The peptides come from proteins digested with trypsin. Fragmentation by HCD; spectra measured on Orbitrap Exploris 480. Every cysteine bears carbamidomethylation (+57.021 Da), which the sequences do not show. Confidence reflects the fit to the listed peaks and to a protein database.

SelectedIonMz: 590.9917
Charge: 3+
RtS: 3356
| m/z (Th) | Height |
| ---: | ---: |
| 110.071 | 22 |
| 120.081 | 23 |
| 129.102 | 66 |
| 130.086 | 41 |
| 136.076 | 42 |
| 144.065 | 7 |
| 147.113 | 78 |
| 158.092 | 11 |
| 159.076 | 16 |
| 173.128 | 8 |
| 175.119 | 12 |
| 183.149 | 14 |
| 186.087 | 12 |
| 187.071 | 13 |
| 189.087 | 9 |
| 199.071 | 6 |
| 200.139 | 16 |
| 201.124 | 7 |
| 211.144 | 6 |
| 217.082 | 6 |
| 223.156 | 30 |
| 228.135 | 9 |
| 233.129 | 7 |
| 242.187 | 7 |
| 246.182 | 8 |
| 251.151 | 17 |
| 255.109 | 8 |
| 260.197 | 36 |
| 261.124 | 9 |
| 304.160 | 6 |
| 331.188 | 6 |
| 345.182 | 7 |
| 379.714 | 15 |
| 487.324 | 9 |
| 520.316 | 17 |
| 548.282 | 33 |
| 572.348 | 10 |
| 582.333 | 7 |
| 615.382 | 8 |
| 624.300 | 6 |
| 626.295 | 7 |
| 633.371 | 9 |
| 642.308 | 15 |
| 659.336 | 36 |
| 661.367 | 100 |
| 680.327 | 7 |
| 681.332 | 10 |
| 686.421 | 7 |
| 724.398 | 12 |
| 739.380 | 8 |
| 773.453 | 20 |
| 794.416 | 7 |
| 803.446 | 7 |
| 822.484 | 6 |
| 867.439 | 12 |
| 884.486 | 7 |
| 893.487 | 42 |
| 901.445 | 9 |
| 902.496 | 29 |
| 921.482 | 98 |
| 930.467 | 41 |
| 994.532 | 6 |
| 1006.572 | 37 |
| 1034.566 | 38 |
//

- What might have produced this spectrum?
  {"SKESLNPLESAQLQVK": "very strong, 98%"}

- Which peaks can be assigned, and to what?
  y1 147.113, y2 246.182, y4 487.324, y5 615.382, y6 686.421, y7 773.453, y8 902.496, b6 659.336, y1-H2O 129.102, y1-NH3 130.086, y8-H2O 884.486, b6-NH3 642.308
Looks chimeric with: RVYELPYLK, charge 2, m/z 590.84; its peaks: y2 260.197, y4 520.316, b4 548.282, b5 661.367, b7 921.482, b8 1034.566